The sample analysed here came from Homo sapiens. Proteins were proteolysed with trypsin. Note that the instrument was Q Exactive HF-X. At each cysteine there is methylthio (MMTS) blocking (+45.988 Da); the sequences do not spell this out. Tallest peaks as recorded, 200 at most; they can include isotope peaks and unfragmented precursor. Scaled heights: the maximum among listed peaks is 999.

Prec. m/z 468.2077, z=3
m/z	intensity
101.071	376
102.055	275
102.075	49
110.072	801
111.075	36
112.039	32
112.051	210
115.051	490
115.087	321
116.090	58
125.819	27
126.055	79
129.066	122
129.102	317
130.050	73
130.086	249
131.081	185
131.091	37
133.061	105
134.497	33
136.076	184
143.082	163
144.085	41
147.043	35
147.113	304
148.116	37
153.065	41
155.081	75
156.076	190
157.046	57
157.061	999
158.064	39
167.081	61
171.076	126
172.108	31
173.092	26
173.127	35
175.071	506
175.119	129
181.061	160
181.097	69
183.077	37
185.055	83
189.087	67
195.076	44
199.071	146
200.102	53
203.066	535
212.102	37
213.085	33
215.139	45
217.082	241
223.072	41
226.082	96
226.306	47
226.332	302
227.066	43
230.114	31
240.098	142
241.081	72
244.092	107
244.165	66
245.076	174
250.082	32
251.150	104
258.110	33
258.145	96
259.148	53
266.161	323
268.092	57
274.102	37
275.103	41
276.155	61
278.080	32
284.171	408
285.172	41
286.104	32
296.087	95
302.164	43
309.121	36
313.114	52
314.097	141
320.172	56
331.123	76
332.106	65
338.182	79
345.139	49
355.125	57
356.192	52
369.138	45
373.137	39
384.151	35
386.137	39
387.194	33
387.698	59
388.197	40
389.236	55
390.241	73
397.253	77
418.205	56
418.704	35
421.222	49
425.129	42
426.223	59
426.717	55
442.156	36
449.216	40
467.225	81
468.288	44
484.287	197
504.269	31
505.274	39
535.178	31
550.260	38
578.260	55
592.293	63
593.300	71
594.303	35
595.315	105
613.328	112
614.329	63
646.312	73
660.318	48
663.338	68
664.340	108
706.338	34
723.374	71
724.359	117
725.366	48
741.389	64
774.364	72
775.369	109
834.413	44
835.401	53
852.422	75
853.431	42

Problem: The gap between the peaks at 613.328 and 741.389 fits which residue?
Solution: A difference of 128.061 is observed; it matches glutamine (Q), residue mass 128.059.

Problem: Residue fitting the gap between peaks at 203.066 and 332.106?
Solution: Gap 129.040: glutamate (E), residue mass 129.043.

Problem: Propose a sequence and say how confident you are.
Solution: {"SDESDQQESLHK": 0.99}

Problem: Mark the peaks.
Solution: 147.113 y1 +K, 284.171 y2 +H, 397.253 y3 +L, 484.287 y4 +S, 613.328 y5 +E, 741.389 y6 +Q, 203.066 b2 +SD, 332.106 b3 +E, 129.102 y1-H2O, 130.086 y1-NH3, 266.161 y2-H2O, 595.315 y5-H2O, 723.374 y6-H2O, 724.359 y6-NH3, 852.422 y7-NH3, 426.223 y7-H2O(2+), 426.717 y7-NH3(2+), 185.055 b2-H2O, 314.097 b3-H2O, 175.071 a2, 313.114 internal SDQ-H2O, 320.172 internal SLH-H2O, 331.123 internal SDQ, 338.182 internal SLH, 345.139 internal QES, 467.225 internal ESLH, 101.071 immonium Q, 102.055 immonium E, 110.072 immonium H, 102.075 immonium Q iso1, 111.075 immonium H iso1, 131.091 y1-NH3 iso1, 148.116 y1 iso1, 285.172 y2 iso1, 614.329 y5 iso1, 725.366 y6-NH3 iso1, 853.431 y7-NH3 iso1